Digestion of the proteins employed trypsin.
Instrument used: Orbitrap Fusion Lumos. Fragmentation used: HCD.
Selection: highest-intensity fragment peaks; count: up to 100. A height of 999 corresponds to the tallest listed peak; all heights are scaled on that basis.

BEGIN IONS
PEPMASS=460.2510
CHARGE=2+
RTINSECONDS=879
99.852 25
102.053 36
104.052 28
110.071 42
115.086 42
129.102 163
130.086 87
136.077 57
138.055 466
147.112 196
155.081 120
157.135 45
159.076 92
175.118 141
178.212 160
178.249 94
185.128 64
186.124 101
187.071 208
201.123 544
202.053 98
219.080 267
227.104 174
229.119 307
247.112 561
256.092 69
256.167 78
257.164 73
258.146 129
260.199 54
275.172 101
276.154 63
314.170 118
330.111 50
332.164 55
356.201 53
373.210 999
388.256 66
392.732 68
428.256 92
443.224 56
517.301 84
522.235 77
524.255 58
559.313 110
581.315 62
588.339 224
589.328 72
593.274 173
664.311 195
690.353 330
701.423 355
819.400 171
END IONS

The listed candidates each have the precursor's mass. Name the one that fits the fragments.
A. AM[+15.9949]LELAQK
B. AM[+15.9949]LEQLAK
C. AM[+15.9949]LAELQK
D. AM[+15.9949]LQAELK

Best fit: C

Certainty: firm, 99%
Peak annotations: y6 (701.42) | b2 (219.08) | y5 (588.34) | y1 (147.11) | y1-18 (129.10) | y2-17 (258.15) | b2-64 (155.08) | y2 (275.17) | y1-17 (130.09) | y4 (517.30) | y2-18 (257.16) | y3 (388.26) | b3 (332.16) | M immonium (104.05)